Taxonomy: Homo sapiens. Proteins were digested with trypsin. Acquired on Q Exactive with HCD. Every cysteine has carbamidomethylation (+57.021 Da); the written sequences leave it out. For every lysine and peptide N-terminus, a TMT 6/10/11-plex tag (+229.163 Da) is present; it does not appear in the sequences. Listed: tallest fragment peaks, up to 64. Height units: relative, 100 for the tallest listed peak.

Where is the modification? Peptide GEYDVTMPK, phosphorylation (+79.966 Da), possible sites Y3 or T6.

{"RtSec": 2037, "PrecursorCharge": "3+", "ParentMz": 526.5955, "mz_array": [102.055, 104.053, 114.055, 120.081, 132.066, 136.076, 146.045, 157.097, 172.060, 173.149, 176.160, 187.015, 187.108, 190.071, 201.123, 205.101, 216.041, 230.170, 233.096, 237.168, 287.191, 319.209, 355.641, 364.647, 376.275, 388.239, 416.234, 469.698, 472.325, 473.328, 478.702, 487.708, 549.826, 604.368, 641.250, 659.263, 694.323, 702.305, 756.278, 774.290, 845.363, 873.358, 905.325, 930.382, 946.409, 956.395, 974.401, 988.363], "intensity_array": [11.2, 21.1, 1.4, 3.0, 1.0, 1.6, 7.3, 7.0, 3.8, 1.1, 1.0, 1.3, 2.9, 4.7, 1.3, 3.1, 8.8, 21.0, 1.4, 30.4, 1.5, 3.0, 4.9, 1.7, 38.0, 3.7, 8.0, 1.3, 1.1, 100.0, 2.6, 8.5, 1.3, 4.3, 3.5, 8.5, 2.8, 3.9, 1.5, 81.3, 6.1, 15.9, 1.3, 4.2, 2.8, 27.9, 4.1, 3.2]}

When tested against b3 at 659.263, b4 at 774.290 and b5 at 873.358, the placement at Y3 holds and the placement at T6 does not. Site assignment: Y3 (GEY[Phospho]DVTMPK).

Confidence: confident, 99%
Annotated peaks:
y1 376.275
y2 473.328
y2^2 237.168
y3 604.368
b1 287.191
b2 416.234
b3 659.263
b4 774.290
b5 873.358
b6 974.401
b3-H2O 641.250
b4-H2O 756.278
b6-H2O 956.395
a2 388.239
a5 845.363
a6 946.409
internal VT 201.123
internal TM-CO 205.101
internal TM 233.096
Imm-E 102.055
Imm-M 104.053
Imm-Y 136.076
Imm-Y(ph) 216.041
tag ion 230.170